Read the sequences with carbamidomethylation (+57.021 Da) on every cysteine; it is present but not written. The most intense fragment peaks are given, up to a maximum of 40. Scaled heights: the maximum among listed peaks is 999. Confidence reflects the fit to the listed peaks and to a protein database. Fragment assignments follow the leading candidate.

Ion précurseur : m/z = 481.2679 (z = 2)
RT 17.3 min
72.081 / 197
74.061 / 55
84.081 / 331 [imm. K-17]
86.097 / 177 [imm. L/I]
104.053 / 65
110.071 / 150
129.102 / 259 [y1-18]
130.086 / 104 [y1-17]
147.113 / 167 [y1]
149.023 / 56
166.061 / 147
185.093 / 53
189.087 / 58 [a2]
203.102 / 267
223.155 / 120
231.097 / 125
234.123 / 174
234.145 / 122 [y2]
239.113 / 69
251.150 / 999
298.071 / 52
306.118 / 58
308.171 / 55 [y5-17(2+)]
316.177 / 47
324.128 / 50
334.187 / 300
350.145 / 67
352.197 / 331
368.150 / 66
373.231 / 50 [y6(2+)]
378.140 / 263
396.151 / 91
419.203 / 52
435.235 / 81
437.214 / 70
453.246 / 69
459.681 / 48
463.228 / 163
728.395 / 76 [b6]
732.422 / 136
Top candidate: SELRLESK
Estimated confidence: good, 90%
PTMs: none | Chemical formula: C40H72N12O15 | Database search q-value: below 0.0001 | Species: Mus musculus

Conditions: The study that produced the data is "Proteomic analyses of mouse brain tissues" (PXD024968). The sample was prepared from Mus musculus. The study examines brain proteome changes in a creatine transporter (Slc6a8) knockout mouse model of creatine transporter deficiency and the effect of intranasal dodecyl creatine ester treatment. Label-free proteomics was done on cortex, hippocampus, cerebellum, brain stem and muscle from wild-type, vehicle-treated knockout and treated knockout mice (8 per group). This run set holds vehicle-treated knockout and wild-type mice. The proteins underwent trypsin digestion. The spectra come from Q Exactive HF, and fragmentation was by HCD.